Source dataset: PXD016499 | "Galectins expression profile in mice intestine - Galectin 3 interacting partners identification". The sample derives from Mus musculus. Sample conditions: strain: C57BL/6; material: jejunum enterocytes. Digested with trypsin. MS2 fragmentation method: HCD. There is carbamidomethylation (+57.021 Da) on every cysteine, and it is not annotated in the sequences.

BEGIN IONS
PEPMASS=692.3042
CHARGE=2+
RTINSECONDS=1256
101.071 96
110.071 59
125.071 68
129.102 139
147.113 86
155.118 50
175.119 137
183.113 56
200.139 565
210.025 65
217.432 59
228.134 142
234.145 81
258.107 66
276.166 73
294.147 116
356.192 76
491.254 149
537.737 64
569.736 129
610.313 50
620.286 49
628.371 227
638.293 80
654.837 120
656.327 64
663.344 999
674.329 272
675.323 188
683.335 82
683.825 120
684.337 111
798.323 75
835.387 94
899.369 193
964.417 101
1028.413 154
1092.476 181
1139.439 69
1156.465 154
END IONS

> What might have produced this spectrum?
NIQETCM(+15.99)SQTR (almost certain)

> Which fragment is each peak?
immonium Q = 101.071, y1+ = 175.119, a2+ = 200.139, b2+ = 228.134, y2+ = 276.166, b3+ = 356.192, y4+ = 491.254, y9-H2O++ = 569.736, y5-H2O+ = 620.286, y5+ = 638.293, y6+ = 798.323, y7+ = 899.369, y8-CH4SO+ = 964.417, y8+ = 1028.413, y9-CH4SO+ = 1092.476, y9-NH3+ = 1139.439, y9+ = 1156.465